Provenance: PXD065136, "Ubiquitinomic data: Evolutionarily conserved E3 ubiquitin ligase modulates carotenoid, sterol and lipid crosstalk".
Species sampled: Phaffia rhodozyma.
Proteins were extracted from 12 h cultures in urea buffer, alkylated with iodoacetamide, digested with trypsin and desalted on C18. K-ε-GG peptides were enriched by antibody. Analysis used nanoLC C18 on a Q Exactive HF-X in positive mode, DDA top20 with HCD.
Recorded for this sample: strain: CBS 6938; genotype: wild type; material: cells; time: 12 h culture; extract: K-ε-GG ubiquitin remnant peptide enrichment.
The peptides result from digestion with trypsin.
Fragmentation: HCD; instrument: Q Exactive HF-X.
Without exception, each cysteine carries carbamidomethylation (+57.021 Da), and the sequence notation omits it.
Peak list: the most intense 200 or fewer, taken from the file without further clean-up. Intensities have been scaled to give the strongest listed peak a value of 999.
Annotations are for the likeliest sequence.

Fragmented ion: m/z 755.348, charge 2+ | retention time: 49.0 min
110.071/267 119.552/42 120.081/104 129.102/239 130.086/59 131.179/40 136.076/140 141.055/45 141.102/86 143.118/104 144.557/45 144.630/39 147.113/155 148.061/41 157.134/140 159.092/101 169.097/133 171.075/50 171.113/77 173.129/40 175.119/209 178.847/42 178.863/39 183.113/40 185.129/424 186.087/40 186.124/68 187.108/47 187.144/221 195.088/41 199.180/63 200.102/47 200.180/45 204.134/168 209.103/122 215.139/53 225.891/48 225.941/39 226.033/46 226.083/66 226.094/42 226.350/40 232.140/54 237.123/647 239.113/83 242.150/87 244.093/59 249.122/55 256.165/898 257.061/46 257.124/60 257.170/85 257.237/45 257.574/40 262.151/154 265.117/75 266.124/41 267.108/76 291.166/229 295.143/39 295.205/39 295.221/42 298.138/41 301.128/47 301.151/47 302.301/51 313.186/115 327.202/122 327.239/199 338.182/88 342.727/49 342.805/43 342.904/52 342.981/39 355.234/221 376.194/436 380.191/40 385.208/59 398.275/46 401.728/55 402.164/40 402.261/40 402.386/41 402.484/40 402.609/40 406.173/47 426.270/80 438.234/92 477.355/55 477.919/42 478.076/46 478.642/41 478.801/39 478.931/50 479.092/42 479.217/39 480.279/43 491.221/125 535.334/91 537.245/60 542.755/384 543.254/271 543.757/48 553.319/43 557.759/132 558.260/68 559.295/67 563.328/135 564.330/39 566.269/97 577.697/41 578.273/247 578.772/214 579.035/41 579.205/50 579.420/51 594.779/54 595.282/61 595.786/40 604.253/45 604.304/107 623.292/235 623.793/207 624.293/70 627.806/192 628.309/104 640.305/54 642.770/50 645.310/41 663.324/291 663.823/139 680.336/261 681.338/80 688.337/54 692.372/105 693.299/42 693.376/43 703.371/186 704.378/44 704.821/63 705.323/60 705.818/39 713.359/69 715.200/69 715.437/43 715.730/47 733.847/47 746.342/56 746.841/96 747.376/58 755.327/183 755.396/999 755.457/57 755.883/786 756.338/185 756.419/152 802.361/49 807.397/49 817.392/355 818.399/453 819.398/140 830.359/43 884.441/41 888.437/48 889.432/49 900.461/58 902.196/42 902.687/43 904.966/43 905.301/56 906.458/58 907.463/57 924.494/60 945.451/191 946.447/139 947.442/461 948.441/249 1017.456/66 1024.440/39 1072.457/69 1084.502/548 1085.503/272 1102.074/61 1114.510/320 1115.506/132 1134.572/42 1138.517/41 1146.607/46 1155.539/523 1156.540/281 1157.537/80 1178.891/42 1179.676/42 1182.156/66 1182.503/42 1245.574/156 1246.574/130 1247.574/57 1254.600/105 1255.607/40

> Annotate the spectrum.
imm H at 110.071, imm F at 120.081, y1-H2O at 129.102, y1-NH3 at 130.086, imm Y at 136.076, y1 at 147.113, imm W at 159.092, internal GGA at 186.087, y2-H2O at 186.124, y2-NH3 at 187.108, y2 at 204.134, a2 at 237.123, b2 at 265.117, internal GAH at 266.124, y3 at 291.166, internal GGW at 301.128, y4 at 438.234, y12-NH3++ at 557.759, y12-NH3++ isotope at 558.260, y12++ at 566.269, y13++ at 594.779, y13++ isotope at 595.282, y13++ 2nd isotope at 595.786, b6-H2O at 604.253, y14++ at 623.292, y14++ isotope at 623.793, y14++ 2nd isotope at 624.293, y8 at 680.336, y8 isotope at 681.338, b7 at 693.299, y15++ at 704.821, y15++ isotope at 705.323, parent-H2O++ at 746.342, parent-H2O++ isotope at 746.841, a8 at 802.361, y9 at 817.392, b8 at 830.359, y10 at 888.437, y10 isotope at 889.432, y11 at 945.451, y11 isotope at 946.447, b12 at 1072.457, y12-NH3 at 1114.510, y12-NH3 isotope at 1115.506, y14 at 1245.574, y14 isotope at 1246.574, y14 2nd isotope at 1247.574

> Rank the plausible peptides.
* TYGGWGAHGGGAFSGK [high, 99%]

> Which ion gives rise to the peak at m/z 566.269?
m/z 566.269 is y12++: the last 12 residues (WGAHGGGAFSGK), charge 2+.

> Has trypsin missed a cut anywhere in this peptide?
It has none.